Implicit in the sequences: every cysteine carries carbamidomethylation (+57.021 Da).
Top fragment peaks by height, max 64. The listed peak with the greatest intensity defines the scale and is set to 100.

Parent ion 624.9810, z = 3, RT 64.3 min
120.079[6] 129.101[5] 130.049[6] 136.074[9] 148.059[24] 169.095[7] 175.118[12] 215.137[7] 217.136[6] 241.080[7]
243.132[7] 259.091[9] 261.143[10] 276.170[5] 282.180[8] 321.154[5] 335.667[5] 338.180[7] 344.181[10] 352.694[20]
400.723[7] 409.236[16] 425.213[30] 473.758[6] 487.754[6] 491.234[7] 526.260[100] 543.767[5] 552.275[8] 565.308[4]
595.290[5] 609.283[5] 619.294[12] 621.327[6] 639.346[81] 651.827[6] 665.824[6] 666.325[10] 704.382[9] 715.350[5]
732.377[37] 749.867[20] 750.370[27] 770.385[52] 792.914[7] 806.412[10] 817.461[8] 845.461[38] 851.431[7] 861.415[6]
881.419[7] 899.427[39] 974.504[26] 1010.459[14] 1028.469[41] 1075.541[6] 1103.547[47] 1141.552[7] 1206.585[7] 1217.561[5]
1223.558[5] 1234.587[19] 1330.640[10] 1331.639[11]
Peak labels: 175.118: y1 +R, 338.180: y2 +Y, 425.213: y3 +S, 526.260: y4 +T, 639.346: y5 +L, 770.385: y6 +M, 899.427: y7 +E, 1028.469: y8 +E, 1141.552: y9 +L, 851.431: y13++, 491.234: b4, 619.294: b5 +Q, 732.377: b6 +L, 845.461: b7 +L, 974.504: b8 +E, 487.754: b8++, 1103.547: b9 +E, 552.275: b9++, 1234.587: b10 +M, 321.154: y2-NH3, 881.419: y7-H2O, 1010.459: y8-H2O, 715.350: b6-NH3, 543.767: b9-NH3++, 1217.561: b10-NH3, 609.283: b10-NH3++, 1330.640: b11-NH3, 665.824: b11-NH3++, 704.382: a6, 817.461: a7, 1206.585: a10, 215.137: LT internal, 241.080: EE-H2O internal, 243.132: LE internal, 259.091: EE internal, 136.074: Imm-Y, 666.325: b11-NH3++ iso1, 1331.639: b11-NH3 iso1
Ranked matches: {"GNYRQLLEEMLTSYR": "99%"}
Molecular formula: C81H129N23O26S
Precursor error: +0.6 ppm
Backbone bonds with an ion: 12 of 14
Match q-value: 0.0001
Protein match: Protein phosphatase 1B (PPM1B, O75688)
Neutral mass: 1871.921 Da

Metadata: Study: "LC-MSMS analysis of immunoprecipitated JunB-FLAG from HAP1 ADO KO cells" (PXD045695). The sample originates from Homo sapiens. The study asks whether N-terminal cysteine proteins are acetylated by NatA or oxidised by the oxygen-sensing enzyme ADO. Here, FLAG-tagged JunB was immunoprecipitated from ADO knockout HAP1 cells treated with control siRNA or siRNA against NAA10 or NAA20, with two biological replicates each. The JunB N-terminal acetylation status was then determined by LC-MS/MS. Digestion protease: trypsin. The instrument was Orbitrap Eclipse, and the fragmentation method was HCD.